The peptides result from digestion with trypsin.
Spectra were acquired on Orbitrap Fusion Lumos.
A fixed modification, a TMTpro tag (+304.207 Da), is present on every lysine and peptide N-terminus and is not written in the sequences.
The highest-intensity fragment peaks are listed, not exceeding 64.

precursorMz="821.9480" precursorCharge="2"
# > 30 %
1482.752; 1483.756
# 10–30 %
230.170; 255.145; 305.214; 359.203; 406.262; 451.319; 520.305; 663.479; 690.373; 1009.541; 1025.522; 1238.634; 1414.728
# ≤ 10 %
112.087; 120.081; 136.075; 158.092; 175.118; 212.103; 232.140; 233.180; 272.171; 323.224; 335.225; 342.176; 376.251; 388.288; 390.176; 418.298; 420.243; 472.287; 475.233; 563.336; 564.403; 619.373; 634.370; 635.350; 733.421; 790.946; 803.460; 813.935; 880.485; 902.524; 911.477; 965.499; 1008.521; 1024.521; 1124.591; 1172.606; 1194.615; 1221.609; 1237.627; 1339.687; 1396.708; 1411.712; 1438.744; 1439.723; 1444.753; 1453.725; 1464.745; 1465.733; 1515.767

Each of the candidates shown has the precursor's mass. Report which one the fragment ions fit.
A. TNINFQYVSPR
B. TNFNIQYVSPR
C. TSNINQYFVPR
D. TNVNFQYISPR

Choice D, TNVNFQYISPR.

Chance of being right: 99%
Ion assignments:
- 305.214: whole tag
- 255.145: y2-NH3
- 359.203: y3
- 520.305: b2
- 406.262: b1
- 733.421: b4
- 272.171: y2
- 175.118: y1
- 619.373: b3
- 880.485: b5
- 120.081: imm F
- 136.075: imm Y
- 1024.521: y8
- 635.350: y5
- 342.176: y3-NH3
- 1237.627: y10
- 472.287: y4
- 390.176: internal NFQ
- 158.092: y1-NH3
- 475.233: internal NVNF
- 112.087: imm R-NH3